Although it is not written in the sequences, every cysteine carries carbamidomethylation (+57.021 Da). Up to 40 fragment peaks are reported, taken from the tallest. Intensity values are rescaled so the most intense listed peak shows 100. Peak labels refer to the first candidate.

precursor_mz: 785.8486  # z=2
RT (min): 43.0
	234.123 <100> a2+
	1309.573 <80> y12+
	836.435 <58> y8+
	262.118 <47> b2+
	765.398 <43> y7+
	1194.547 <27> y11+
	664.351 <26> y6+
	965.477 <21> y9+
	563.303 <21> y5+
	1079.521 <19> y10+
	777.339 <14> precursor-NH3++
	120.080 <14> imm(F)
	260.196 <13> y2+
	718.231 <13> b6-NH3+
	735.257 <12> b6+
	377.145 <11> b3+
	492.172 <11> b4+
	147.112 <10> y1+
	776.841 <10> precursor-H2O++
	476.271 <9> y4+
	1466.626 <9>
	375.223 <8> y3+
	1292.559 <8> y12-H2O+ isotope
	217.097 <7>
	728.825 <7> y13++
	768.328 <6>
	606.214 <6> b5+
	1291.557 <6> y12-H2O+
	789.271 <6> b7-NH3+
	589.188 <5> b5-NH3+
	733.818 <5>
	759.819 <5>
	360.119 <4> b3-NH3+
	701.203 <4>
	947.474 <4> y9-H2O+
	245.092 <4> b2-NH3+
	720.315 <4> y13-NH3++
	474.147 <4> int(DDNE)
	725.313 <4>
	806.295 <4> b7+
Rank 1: NFDDNEATTSTDLK, 0.99
Modified residues: none | Chemical formula: C64H99N17O29 | Precursor mass error: +2.0 ppm | Intensity explained: 94% | Cleavages seen: 13 of 13 | Source protein: Pre-mRNA-processing factor 17 (prp17, O43071) | Position in protein: 115-128 | Neutral mass: 1569.683 Da

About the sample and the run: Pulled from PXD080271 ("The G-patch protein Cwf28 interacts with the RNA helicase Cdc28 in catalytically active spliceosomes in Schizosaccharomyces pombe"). The sample is from Schizosaccharomyces pombe. Recorded for this sample: strain: h- cwf28-TAP::KanMX4; genotype: Cwf28 C-terminally TAP-tagged; material: tandem affinity purification eluate from cells; treatment: bait: Cwf28-TAP; medium: YE + 5S, 32 °C; extract: tandem affinity purification, tryptic digest. Digestion of the proteins employed trypsin. The measurements used LTQ Orbitrap Elite as the mass spectrometer and HCD for fragmentation.